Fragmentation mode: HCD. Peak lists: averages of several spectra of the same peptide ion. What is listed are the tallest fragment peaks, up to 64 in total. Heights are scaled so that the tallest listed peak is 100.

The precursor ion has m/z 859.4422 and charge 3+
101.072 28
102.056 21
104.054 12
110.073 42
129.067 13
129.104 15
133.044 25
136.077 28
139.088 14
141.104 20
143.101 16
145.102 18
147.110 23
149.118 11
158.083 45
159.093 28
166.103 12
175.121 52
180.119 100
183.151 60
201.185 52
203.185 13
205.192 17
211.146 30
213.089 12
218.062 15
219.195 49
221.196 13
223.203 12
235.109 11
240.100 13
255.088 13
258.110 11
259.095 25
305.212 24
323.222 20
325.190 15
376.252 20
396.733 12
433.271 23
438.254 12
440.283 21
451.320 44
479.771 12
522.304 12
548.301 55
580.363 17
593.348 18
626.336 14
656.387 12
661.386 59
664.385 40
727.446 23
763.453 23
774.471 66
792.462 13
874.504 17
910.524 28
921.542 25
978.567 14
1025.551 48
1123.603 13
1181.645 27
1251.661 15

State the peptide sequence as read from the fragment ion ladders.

Precursor m/z 859.4422 at 3+ works out to 2575.305 Da neutral mass.

Here is the y series, read from the C-terminus and starting from water plus a proton (19.018):
y1 175.121: +156.103 = R
y(n) 522.304: +347.183 = an unresolved gap
y(n) 593.348: +71.044 = A
y(n) 664.385: +71.037 = A
y(n) 763.453: +99.068 = V
y(n) 910.524: +147.071 = F
y(n) 1025.551: +115.027 = D
y(n) 1181.645: +156.094 = perhaps R, or G + V (order unknown)
Subtracting the last y ion from MH+: 1394.67 = an unresolved gap

b ladder from the N-terminus, baseline proton = 1.007:
b1 433.271: +432.264 = Q with the terminal +304.21
b2 548.301: +115.030 = D
b3 661.386: +113.085 = L/I
b4 774.471: +113.085 = L/I
b5 921.542: +147.071 = F
b6 978.567: +57.025 = G

The complement of y 1181.645 lies 417.11 from b 978.567: an unresolved gap

That gives (itraq8)-QDLLFG[gap 417.11][gap 156.094]DFVAA[gap 347.183]R; these steps do not settle the rest. L = Leu or Ile.

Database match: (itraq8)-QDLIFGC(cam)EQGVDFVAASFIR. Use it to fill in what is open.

- C(cam)EQ: calculated 417.132, observed 417.11
- GV: calculated 156.090, observed 156.094
- SFI: calculated 347.185, observed 347.183
Its calculated mass is 2575.305 Da, and the precursor gives 2575.305.

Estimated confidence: firm, 99%
Annotation:
imm(Q) 101.072
imm(E) 102.056
imm(C(cam)) 133.044
y1 175.121
whole tag 305.212
b1 433.271
y4 522.304
b2 548.301
y5 593.348
b3 661.386
y6 664.385
y7 763.453
b4 774.471
y8 910.524
b5 921.542
b6 978.567
y9 1025.551
y11 1181.645